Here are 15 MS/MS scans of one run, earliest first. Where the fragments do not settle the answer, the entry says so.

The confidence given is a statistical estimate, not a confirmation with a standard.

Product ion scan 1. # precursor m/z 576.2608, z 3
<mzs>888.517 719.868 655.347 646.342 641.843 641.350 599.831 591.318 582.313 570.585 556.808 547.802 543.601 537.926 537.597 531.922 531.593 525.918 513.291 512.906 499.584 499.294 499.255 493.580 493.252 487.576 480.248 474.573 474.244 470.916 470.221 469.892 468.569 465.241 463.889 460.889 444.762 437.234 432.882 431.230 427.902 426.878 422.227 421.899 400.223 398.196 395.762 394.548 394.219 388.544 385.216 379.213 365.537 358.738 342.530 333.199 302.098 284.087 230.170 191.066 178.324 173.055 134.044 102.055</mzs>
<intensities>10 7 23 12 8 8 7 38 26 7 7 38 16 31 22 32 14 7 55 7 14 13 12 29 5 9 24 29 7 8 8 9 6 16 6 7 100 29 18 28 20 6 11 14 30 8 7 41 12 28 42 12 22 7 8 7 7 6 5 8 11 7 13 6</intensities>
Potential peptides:
  [TMT6plex]-K[TMT6plex]EGDHS[Phospho]SQEGD: weak, 55%
  [TMT6plex]-K[TMT6plex]EGDHSS[Phospho]QEGD: weak, 45%
Explained peaks for the first candidate:
ion	m/z
imm(E)	102.055
y1	134.044
y2-H2O	173.055
y2	191.066
cleaved tag	230.170
y3-H2O	302.098
b2++	358.738
b4++	444.762
b5++	513.291
prec-H3PO4+++	543.601
b6-H3PO4++	547.802
prec-NH3+++	570.585
b7-H3PO4++	591.318
b8-H3PO4++	655.347
b9-H3PO4++	719.868
b4	888.517

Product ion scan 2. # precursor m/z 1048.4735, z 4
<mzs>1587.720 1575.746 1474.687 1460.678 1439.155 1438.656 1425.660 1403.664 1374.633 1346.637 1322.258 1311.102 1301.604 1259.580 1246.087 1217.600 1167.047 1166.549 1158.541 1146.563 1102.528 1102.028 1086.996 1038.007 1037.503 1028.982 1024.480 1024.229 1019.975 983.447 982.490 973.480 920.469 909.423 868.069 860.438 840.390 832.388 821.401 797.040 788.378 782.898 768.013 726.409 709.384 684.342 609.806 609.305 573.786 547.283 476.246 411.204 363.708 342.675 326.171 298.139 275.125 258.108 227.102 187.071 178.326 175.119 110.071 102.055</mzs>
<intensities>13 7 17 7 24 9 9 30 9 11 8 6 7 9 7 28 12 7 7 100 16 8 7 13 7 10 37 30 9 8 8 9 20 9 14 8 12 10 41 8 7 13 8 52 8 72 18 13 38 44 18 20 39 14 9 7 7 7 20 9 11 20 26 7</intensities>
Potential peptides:
  [TMT6plex]-ERQT[Phospho]PERPTEEPGPQEEEGETAGEAPQ[Deamidated]VHHAATER via the M+1 peak: strong, 90%
Theoretical neutral mass: 4188.8825 Da
Explained peaks:
ion	m/z
imm(E)	102.055
imm(H)	110.071
y1	175.119
internal EG	187.071
internal PE	227.102
internal QE	258.108
internal HH	275.125
internal EAP	298.139
internal PQ[Deamidated]V	326.171
y6++	342.675
b4-H3PO4++	363.708
y7++	411.204
y4	476.246
y5	547.283
y10++	573.786
y11++	609.305
y11++ iso1	609.806
y6	684.342
b4-H3PO4	726.409
b11-H3PO4++	782.898
y15++	788.378
y7	821.401
y8	920.469
y10	1146.563
y11	1217.600
y12	1346.637
y13	1403.664
y15	1575.746

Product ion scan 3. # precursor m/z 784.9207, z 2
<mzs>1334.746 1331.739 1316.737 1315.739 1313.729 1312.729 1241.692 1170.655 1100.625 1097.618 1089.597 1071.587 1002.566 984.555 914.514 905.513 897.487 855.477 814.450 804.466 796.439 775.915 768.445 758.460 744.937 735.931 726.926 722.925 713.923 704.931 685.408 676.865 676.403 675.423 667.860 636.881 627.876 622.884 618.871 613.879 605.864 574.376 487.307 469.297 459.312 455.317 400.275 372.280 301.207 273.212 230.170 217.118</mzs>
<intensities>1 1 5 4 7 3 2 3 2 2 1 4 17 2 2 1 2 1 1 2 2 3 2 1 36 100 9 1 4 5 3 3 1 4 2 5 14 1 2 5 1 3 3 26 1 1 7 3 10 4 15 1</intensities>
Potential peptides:
  [TMT6plex]-AVS[Phospho]PTETK[TMT6plex]PT: very strong, 99%
Theoretical neutral mass: 1567.8264 Da
Precursor mass error: +0.3 ppm
Explained peaks:
ion	m/z
y2	217.118
cleaved tag	230.170
a1	273.212
b1	301.207
a2	372.280
b2	400.275
internal K[TMT6plex]P	455.317
internal TK[TMT6plex]	459.312
b3-H3PO4	469.297
y3	574.376
b8-H3PO4++	627.876
b8-H2O++	667.860
y4	675.423
b9-H3PO4++	676.403
b8++	676.865
internal ETK[TMT6plex]P	685.408
prec-H3PO4++	735.931
prec-H2O++	775.915
b6-H3PO4	796.439
y5	804.466
b7-H3PO4	897.487
y6	905.513
y7-H2O	984.555
y7	1002.566
y8-H3PO4	1071.587
y9-H3PO4	1170.655

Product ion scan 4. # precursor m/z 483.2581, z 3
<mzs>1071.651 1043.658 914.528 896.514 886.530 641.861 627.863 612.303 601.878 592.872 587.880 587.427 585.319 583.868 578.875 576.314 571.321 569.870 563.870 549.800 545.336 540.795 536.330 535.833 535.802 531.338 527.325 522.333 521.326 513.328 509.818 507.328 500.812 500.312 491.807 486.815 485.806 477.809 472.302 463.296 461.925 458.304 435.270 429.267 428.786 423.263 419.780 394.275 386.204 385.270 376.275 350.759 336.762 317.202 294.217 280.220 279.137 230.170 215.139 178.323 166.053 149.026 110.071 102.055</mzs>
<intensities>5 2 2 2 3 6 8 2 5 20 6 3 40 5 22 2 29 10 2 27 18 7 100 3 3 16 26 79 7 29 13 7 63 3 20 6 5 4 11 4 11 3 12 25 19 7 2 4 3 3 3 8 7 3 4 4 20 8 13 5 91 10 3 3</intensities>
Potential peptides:
  [TMT6plex]-K[TMT6plex]ISS[Phospho]SGALM[Oxidation]: weak, 55%
  [TMT6plex]-K[TMT6plex]IS[Phospho]SSGALM[Oxidation]: weak, 45%
Explained peaks for the first candidate:
ion	m/z
y1-CH4SO	102.055
y1	166.053
y2-CH4SO	215.139
cleaved tag	230.170
y2	279.137
b1++	294.217
b2++	350.759
b3-H2O++	385.270
b3++	394.275
b4-H3PO4++	428.786
prec-CH4SO+++	461.925
b5-H3PO4++	472.302
b6-H3PO4++	500.812
b7-H3PO4++	536.330
b6-H2O++	540.795
b6++	549.800
b7-H2O++	576.314
b7++	585.319
b1	587.427
b8-H3PO4++	592.872
b8++	641.861
b7-H3PO4	1071.651

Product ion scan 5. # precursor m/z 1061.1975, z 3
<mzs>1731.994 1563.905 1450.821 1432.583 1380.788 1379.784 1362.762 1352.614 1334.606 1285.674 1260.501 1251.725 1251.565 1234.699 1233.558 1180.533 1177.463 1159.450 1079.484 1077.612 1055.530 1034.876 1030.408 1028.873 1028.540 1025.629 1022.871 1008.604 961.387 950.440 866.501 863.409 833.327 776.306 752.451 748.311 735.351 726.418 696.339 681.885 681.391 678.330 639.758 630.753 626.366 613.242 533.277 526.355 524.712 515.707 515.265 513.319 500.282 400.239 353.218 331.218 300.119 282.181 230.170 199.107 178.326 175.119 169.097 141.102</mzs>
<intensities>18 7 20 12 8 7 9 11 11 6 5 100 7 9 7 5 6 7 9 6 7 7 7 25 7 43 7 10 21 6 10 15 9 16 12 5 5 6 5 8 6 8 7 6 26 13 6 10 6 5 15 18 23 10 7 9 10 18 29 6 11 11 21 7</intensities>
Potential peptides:
  [TMT6plex]-TS[Phospho]DYGQSETATPALAQPQ[Deamidated]PAK[TMT6plex]PVER: strong, 90%
Theoretical neutral mass: 3180.5746 Da
Precursor mass error: -1.2 ppm
Explained peaks:
ion	m/z
internal PA-CO	141.102
internal PA	169.097
y1	175.119
internal TP	199.107
cleaved tag	230.170
internal PAL	282.181
b1	331.218
internal PALA	353.218
b2-H3PO4	400.239
y4	500.282
y7++	513.319
b3-H3PO4	515.265
internal PAK[TMT6plex]	526.355
b3	613.242
y9++	626.366
b4-H3PO4	678.330
y10-H2O++	681.391
y10-NH3++	681.885
b5-H3PO4	735.351
a4	748.311
internal PQ[Deamidated]PAK[TMT6plex]	752.451
b4	776.306
b5	833.327
b6-H3PO4	863.409
y14++	866.501
b7-H3PO4	950.440
b6	961.387
y7-NH3	1008.604
y7	1025.629
prec-H3PO4+++	1028.540
prec-H3PO4+++ iso1	1028.873
b7-H2O	1030.408
prec-NH3+++	1055.530
b8-H3PO4	1079.484
b8-H2O	1159.450
b8	1177.463
b9-H3PO4	1180.533
y9-NH3	1234.699
b10-H3PO4	1251.565
y9	1251.725
b9-H2O	1260.501
b11-H3PO4	1352.614
y10-NH3	1362.762
y10	1379.784
y10 iso1	1380.788
b11-H2O	1432.583
y11	1450.821
y12	1563.905
y14	1731.994

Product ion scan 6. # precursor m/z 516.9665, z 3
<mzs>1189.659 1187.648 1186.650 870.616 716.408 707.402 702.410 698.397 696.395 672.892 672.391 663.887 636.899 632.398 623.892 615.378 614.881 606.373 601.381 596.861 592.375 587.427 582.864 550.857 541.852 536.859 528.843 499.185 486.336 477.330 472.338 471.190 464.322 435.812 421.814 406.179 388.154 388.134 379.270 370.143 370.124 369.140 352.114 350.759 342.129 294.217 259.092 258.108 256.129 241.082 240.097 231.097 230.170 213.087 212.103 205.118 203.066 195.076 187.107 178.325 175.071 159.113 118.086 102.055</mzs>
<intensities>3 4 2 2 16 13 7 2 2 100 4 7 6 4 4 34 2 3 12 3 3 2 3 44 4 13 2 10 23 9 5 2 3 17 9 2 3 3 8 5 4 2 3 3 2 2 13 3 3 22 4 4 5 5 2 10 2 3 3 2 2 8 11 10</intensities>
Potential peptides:
  [TMT6plex]-K[TMT6plex]LGLTEEDSV: very strong, 99%
Theoretical neutral mass: 1547.8812 Da
Precursor mass error: -2.3 ppm
Explained peaks:
ion	m/z
imm(E)	102.055
y1	118.086
internal DS-CO	175.071
y2-H2O	187.107
internal DS	203.066
y2	205.118
internal TE-H2O	213.087
cleaved tag	230.170
internal TE	231.097
internal EE-H2O	241.082
internal EE	259.092
b1++	294.217
b2++	350.759
b3++	379.270
b4++	435.812
b5-H2O++	477.330
b5++	486.336
b6-H2O++	541.852
b6++	550.857
b1	587.427
b7-H2O++	606.373
b7++	615.378
b8-H2O++	663.887
b8++	672.892
b9-H2O++	707.402
b9++	716.408
b4	870.616

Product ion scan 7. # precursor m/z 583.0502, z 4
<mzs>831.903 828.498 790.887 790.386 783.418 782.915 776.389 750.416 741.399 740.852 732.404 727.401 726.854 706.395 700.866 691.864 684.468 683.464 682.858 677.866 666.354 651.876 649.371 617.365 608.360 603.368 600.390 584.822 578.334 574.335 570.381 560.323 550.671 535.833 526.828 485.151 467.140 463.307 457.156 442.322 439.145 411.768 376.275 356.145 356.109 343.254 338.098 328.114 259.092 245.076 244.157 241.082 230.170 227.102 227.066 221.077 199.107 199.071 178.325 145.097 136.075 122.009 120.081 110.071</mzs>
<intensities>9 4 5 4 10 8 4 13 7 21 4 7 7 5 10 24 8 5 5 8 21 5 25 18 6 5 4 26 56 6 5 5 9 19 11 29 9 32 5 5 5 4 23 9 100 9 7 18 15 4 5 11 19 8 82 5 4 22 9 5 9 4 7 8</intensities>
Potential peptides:
  [TMT6plex]-IVSS[Phospho]K[TMT6plex]DYC[Methylthio]VTAN[Deamidated]SK[TMT6plex]: strong, 90%
Theoretical neutral mass: 2328.1715 Da
Precursor mass error: +0.1 ppm
Explained peaks:
ion	m/z
imm(Y)	136.075
cleaved tag	230.170
b1	343.254
y1	376.275
b2	442.322
y2	463.307
b6-H3PO4++	535.833
y3-H2O	560.323
y3	578.334
b6++	584.822
b7-H3PO4++	617.365
y4	649.371
b7++	666.354
b8-H3PO4++	691.864
y5-H2O	732.404
b8++	740.852
b9-H3PO4++	741.399
y5	750.416
b9++	790.386
b9++ iso1	790.887
b10-H2O++	831.903

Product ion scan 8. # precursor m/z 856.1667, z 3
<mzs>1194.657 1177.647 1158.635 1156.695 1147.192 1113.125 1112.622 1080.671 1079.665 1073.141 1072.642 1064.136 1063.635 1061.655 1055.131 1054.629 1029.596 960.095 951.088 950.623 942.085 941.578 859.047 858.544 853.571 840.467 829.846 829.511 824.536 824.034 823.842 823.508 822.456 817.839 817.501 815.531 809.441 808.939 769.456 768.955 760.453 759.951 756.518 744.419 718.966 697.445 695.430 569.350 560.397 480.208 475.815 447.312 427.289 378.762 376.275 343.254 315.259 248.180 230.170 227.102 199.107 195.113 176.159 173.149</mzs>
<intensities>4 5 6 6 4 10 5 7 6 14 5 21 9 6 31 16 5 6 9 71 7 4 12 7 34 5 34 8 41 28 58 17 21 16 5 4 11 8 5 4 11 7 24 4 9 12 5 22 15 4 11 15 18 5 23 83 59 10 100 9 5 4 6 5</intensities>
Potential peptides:
  [TMT6plex]-IPEPSS[Phospho]PIK[TMT6plex]EPPPVLAK[TMT6plex]: strong, 95%
Theoretical neutral mass: 2565.4792 Da
Precursor mass error: -0.3 ppm
Explained peaks:
ion	m/z
internal PP	195.113
internal PE-CO	199.107
internal PE	227.102
cleaved tag	230.170
a1	315.259
b1	343.254
y1	376.275
y5++	378.762
y6++	427.289
y2	447.312
y7++	475.815
y3	560.397
b3	569.350
b9-H3PO4++	695.430
internal PIK[TMT6plex]E	697.445
y9++	718.966
b9++	744.419
y5	756.518
b10-H3PO4++	759.951
b10-H3PO4++ iso1	760.453
b10++	808.939
b10++ iso1	809.441
b6-H3PO4	822.456
prec-H3PO4+++	823.508
y11++	824.034
y11++ iso1	824.536
y6	853.571
y12-H3PO4++	858.544
y12-H3PO4++ iso1	859.047
y7	950.623
y8-H2O	1061.655
y16-H3PO4++	1063.635
y16-H3PO4++ iso1	1064.136
y8	1079.665
y8 iso1	1080.671
y16++	1112.622
y16++ iso1	1113.125

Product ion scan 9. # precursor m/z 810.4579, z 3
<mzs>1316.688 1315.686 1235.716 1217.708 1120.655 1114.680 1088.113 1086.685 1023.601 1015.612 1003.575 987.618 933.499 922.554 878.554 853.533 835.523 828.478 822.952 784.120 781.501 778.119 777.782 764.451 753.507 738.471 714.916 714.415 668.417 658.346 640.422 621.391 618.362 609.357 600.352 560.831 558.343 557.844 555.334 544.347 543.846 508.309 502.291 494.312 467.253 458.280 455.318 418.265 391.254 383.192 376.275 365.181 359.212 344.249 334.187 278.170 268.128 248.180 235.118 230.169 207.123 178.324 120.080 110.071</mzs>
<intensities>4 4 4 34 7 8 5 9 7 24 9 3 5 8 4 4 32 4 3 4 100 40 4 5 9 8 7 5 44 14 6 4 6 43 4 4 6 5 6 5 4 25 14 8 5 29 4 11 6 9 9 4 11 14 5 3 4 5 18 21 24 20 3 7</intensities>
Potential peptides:
  [TMT6plex]-EVPLLPHVPPTSPPK[TMT6plex]S[Phospho]PV: very strong, 98%
Theoretical neutral mass: 2428.3537 Da
Precursor mass error: -0.7 ppm
Explained peaks:
ion	m/z
imm(H)	110.071
internal PH-CO	207.123
cleaved tag	230.169
internal PH	235.118
internal PHV	334.187
b1	359.212
internal PPTS	383.192
y6-H3PO4++	418.265
internal PK[TMT6plex]	455.318
b2	458.280
y6++	467.253
b7++	508.309
b3	555.334
b8++	557.844
b8++ iso1	558.343
y9-H3PO4++	560.831
y10-H3PO4++	609.357
a4	640.422
y10++	658.346
b4	668.417
y5-H3PO4	738.471
a5	753.507
b5	781.501
y6-H3PO4	835.523
b6	878.554
y7-H3PO4	922.554
y6	933.499
a7	987.618
b7	1015.612
y8-H3PO4	1023.601
a8	1086.685
b8	1114.680
y9-H3PO4	1120.655
y10-H3PO4	1217.708
y10	1315.686
y10 iso1	1316.688

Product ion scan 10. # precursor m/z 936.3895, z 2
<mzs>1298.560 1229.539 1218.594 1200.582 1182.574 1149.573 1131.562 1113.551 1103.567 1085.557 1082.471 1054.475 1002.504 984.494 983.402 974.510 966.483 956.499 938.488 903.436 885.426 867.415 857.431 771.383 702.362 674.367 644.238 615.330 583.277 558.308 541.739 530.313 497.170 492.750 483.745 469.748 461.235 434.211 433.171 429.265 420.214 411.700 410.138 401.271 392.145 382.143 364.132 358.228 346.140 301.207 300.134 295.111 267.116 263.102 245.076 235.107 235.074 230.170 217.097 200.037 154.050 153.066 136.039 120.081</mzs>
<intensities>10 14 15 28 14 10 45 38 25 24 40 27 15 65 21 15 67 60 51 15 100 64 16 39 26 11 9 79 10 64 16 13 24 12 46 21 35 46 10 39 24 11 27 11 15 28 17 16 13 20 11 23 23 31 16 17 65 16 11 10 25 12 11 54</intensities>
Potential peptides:
  [TMT6plex]-AGAEGSS[Phospho]NVFSM[Oxidation]FDQ: strong, 95%
Theoretical neutral mass: 1870.7648 Da
Precursor mass error: -0.2 ppm
Explained peaks:
ion	m/z
imm(F)	120.081
cleaved tag	230.170
y2-NH3	245.076
b1	301.207
b2	358.228
internal FSM[Oxidation]-H2O	364.132
internal FSM[Oxidation]	382.143
y3-NH3	392.145
a3	401.271
internal M[Oxidation]FD	410.138
b3	429.265
internal SM[Oxidation]FD	497.170
a4	530.313
b4	558.308
b5	615.330
a6	674.367
b6	702.362
b7-H3PO4	771.383
b8-H3PO4	885.426
b8	983.402
b9-H3PO4	984.494
a9	1054.475
b9	1082.471
b10-H3PO4	1131.562
b11-H3PO4	1218.594
b10	1229.539
b11-H2O	1298.560

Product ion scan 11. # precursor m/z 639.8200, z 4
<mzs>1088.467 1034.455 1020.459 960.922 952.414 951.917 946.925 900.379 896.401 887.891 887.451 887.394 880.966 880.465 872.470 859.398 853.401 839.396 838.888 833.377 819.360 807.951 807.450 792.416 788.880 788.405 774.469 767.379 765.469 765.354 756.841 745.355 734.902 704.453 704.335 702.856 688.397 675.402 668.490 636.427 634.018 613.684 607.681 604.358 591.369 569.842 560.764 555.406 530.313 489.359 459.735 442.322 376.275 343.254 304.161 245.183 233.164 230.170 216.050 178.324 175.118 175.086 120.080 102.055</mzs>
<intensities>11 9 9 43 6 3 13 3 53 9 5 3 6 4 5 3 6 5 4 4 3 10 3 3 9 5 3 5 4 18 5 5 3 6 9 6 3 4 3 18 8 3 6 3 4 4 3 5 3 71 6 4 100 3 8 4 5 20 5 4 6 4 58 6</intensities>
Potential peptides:
  [TMT6plex]-DGDK[Succinyl]NNDGRIDFDEFLK[TMT6plex]: strong, 85%
Theoretical neutral mass: 2555.2546 Da
Precursor mass error: -1.4 ppm
Explained peaks:
ion	m/z
imm(E)	102.055
imm(F)	120.080
cleaved tag	230.170
y2++	245.183
y1	376.275
y2	489.359
y3	636.427
y10++	734.902
b4	745.355
b11-NH3++	756.841
b11++	765.354
y4	765.469
y11++	792.416
b12++	838.888
b12++ iso1	839.396
b5	859.398
b13-H2O++	887.394
b13-NH3++	887.891
b13++	896.401
b14-H2O++	951.917
b14-NH3++	952.414
b14++	960.922
b15++	1034.455
b7	1088.467

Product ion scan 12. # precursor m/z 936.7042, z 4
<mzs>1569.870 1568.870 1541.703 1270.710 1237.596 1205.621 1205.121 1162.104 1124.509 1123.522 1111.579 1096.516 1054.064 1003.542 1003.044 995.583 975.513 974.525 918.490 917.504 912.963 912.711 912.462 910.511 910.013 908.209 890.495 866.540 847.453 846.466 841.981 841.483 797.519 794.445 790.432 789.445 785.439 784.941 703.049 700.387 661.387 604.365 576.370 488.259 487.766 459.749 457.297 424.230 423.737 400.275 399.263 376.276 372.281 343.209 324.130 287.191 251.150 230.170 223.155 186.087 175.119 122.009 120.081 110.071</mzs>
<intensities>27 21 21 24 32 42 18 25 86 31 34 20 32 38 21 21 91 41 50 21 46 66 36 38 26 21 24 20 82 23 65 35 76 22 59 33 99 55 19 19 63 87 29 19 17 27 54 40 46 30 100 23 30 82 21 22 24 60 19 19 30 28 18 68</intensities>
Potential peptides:
  [TMT6plex]-GIGFGQ[Deamidated]GAGC[Methylthio]LSTDT[Phospho]GEHLGLQFQQSPK[TMT6plex]PAR via the M+1 peak: weak, 55%
  [TMT6plex]-GIGFGQGAGC[Methylthio]LS[Phospho]TDTGEHLGLQFQQSPK[TMT6plex]PAR via the M+2 peak: very weak, 10%
  [TMT6plex]-GIGFGQGAGC[Methylthio]LSTDT[Phospho]GEHLGLQ[Deamidated]FQQSPK[TMT6plex]PAR via the M+1 peak: very weak, 5%
Explained peaks for the first candidate:
ion	m/z
imm(H)	110.071
imm(F)	120.081
y1	175.119
internal GAG	186.087
internal HL-CO	223.155
cleaved tag	230.170
internal HL	251.150
b1	287.191
internal GEH	324.130
y3	343.209
a2	372.281
y5++	399.263
b2	400.275
b3	457.297
a4	576.370
b4	604.365
b5	661.387
y12-NH3++	784.941
y12-NH3++ iso1	785.439
b6	790.432
y5	797.519
y13-NH3++	841.483
y13-NH3++ iso1	841.981
b7	847.453
y6-H2O	866.540
a8	890.495
y14-NH3++	910.013
y14-NH3++ iso1	910.511
b8	918.490
y15-NH3++	974.525
b9	975.513
y7-NH3	995.583
y16-NH3++	1003.044
y16-NH3++ iso1	1003.542
a10	1096.516
b10	1124.509
b11	1237.596
y9-NH3	1270.710
y12-NH3	1568.870
y12-NH3 iso1	1569.870

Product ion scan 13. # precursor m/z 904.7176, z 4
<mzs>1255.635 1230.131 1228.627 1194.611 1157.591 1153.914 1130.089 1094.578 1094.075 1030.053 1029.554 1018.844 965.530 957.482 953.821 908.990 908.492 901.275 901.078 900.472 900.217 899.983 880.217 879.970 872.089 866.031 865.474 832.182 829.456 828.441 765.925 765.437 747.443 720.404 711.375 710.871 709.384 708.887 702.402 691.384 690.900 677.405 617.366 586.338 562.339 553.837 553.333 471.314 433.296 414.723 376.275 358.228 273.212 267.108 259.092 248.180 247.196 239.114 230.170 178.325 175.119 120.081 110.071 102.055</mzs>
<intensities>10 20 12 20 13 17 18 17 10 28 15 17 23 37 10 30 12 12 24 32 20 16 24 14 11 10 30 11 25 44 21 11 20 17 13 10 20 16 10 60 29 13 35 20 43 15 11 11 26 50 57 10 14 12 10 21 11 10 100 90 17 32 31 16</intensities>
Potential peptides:
  [TMT6plex]-QIDQ[Deamidated]EK[TMT6plex]SELQASLEEAEASLEHEEGK[TMT6plex]: weak, 50%
  [TMT6plex]-QIDQEK[TMT6plex]SELQ[Deamidated]ASLEEAEASLEHEEGK[TMT6plex]: very weak, 35%
Explained peaks for the first candidate:
ion	m/z
imm(E)	102.055
imm(H)	110.071
cleaved tag	230.170
internal EH-CO	239.114
internal Q[Deamidated]E	259.092
internal EH	267.108
b1	358.228
y1	376.275
y5++	414.723
y2	433.296
b2	471.314
y3	562.339
b3	586.338
y4	691.384
b8++	709.384
b9++	765.925
y5	828.441
b11++	865.474
b12-H2O++	899.983
prec-H2O++++	900.217
prec-H2O++++ iso1	900.472
b12++	908.990
y6	957.482
b13++	965.530
b23+++	1018.844
b14++	1030.053
b15++	1094.578
b16++	1130.089
y8	1157.591
b17++	1194.611
y9	1228.627
b18++	1230.131

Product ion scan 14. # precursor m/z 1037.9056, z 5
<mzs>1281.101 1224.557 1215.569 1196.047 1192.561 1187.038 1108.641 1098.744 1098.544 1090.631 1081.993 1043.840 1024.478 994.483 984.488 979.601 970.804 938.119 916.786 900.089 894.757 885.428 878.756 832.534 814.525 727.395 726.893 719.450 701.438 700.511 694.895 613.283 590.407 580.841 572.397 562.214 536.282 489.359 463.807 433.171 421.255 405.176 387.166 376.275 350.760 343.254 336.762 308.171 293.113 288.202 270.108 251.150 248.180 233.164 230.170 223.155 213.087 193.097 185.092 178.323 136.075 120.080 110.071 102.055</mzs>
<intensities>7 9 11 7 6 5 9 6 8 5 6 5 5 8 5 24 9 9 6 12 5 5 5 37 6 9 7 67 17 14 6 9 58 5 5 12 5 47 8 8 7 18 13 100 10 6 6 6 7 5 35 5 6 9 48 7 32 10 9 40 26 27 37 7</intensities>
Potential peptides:
  [TMT6plex]-LK[TMT6plex]PESMY[Phospho]ETWEDDLDGIHIVAFAEEADPDGYEFLETLK[TMT6plex] via the M+2 peak: weak, 50%
  [TMT6plex]-LK[TMT6plex]PES[Phospho]MYETWEDDLDGIHIVAFAEEADPDGYEFLETLK[TMT6plex] via the M+2 peak: very weak, 30%
  [TMT6plex]-LK[TMT6plex]PESMYET[Phospho]WEDDLDGIHIVAFAEEADPDGYEFLETLK[TMT6plex] via the M+2 peak: very weak, 10%
Explained peaks for the first candidate:
ion	m/z
imm(E)	102.055
imm(H)	110.071
imm(F)	120.080
imm(Y)	136.075
internal DP-CO	185.092
internal DP	213.087
internal IH-CO	223.155
cleaved tag	230.170
internal IH	251.150
internal PDG	270.108
internal YE	293.113
internal GIH	308.171
b1	343.254
b2++	350.760
y1	376.275
internal GIHI	421.255
internal PDGY	433.171
b4++	463.807
y2	489.359
internal PDGYE	562.214
y3-H2O	572.397
y3	590.407
b2	700.511
y4-H2O	701.438
y4	719.450
y5-H2O	814.525
y5	832.534
b18+++	900.089
b20+++	970.804
y6	979.601
b21+++	994.483
b12++	1024.478
b13++	1081.993
y7-H2O	1090.631
y7	1108.641
b15-H2O++	1187.038
b15++	1196.047
b16++	1224.557
b17++	1281.101

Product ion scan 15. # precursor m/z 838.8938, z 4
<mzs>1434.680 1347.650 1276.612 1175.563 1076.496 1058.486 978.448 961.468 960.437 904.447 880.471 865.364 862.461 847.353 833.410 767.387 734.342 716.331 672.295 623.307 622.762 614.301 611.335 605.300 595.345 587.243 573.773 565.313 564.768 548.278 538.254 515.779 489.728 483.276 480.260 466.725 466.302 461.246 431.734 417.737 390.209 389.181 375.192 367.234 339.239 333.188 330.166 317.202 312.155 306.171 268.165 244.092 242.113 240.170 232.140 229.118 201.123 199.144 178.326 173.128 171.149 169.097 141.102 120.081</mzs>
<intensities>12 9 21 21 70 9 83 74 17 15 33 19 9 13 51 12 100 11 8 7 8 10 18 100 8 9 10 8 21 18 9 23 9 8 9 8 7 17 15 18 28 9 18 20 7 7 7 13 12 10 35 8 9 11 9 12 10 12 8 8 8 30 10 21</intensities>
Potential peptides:
  [TMT6plex]-SPS[Phospho]QSS[Phospho]LPAVVVETFSATVN[Deamidated]GAVEGSAGTGR: strong, 90%
Theoretical neutral mass: 3351.5476 Da
Precursor mass error: -0.4 ppm
Explained peaks:
ion	m/z
imm(F)	120.081
internal PA-CO	141.102
internal PA	169.097
internal VV-CO	171.149
internal TV-CO	173.128
internal VV	199.144
internal TV	201.123
internal VE	229.118
y2	232.140
internal N[Deamidated]GA	244.092
internal PAV	268.165
internal VET-H2O	312.155
b1	317.202
internal VET	330.166
y3	333.188
internal PAVV	367.234
y4	390.209
y5	461.246
internal PAVVV	466.302
b3-H3PO4	483.276
y6	548.278
internal PAVVVE	595.345
y7	605.300
b4-H3PO4	611.335
y8-H2O	716.331
y8	734.342
y9	833.410
b6-H3PO4	865.364
y10	904.447
y11	961.468
b7-H3PO4	978.448
y12-H2O	1058.486
y12	1076.496
y13	1175.563
y14	1276.612
y15	1347.650
y16	1434.680

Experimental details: The sample was taken from Mus musculus. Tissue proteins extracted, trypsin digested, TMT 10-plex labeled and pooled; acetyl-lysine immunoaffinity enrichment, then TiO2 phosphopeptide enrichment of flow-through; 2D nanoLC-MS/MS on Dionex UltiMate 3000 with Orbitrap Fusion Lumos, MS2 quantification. The sample: strain: C57BL/6J; material: quadriceps muscle; extract: TiO2 phosphopeptide enrichment (acetyl-lysine flow-through); sex: female; mixed groups: young, aged, aged + Corylin, pooled reference. Proteins were digested with trypsin. The mass spectrometer was Orbitrap Fusion Lumos.